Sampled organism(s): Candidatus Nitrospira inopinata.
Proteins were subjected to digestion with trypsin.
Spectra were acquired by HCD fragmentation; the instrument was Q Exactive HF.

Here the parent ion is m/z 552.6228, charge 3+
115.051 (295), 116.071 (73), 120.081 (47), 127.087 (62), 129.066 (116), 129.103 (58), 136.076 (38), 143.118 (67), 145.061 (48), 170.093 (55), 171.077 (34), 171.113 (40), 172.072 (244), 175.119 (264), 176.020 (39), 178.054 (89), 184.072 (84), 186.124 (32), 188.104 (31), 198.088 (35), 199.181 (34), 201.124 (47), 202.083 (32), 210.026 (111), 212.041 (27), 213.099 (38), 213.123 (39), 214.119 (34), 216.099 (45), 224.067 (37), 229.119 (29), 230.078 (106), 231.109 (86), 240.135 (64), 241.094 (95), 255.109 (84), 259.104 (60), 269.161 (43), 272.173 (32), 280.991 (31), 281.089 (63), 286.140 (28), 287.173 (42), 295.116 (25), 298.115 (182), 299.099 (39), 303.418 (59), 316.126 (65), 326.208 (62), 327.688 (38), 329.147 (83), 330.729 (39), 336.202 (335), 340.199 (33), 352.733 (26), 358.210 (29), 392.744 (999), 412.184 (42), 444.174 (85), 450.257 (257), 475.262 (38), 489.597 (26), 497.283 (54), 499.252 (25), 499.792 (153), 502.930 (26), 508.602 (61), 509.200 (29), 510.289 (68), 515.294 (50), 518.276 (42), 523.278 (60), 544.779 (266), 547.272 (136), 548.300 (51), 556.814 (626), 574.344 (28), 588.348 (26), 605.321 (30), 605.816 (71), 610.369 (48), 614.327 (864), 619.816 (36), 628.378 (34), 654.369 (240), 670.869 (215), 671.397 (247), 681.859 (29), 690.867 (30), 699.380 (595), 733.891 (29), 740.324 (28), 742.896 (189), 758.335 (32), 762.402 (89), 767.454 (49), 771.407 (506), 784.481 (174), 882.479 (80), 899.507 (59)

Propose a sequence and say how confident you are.
[Carbamyl]-AGSGLDNVDIPAATRR, 90%

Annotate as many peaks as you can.
115.051 b1, 143.118 int GL-CO, 145.061 int GS, 171.113 int GL, 172.072 b2, 175.119 y1, 184.072 int GSG-H2O, 186.124 int NV-CO, 201.124 int LD-CO, 202.083 int GSG, 214.119 int NV, 229.119 int LD, 230.078 int DN, 231.109 a3, 240.135 int PAA, 241.094 b3-H2O, 259.104 b3, 286.140 int GLD, 298.115 b4-H2O, 316.126 b4, 327.688 y6-NH3++, 329.147 int DNV, 336.202 y6++, 392.744 y7++, 444.174 int DNVD, 450.257 y8++, 497.283 int PAATR, 499.792 y9++, 548.300 y10-NH3++, 556.814 y10++, 574.344 y5, 605.321 y11-H2O++, 605.816 y11-NH3++, 614.327 y11++, 654.369 y6-NH3, 670.869 y12++, 671.397 y6, 690.867 y13-NH3++, 699.380 y13++, 733.891 y14-H2O++, 740.324 b8-NH3, 742.896 y14++, 762.402 y15-H2O++, 767.454 y7-NH3, 771.407 y15++, 784.481 y7, 882.479 y8-NH3, 899.507 y8

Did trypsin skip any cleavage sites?
1 found, after R15.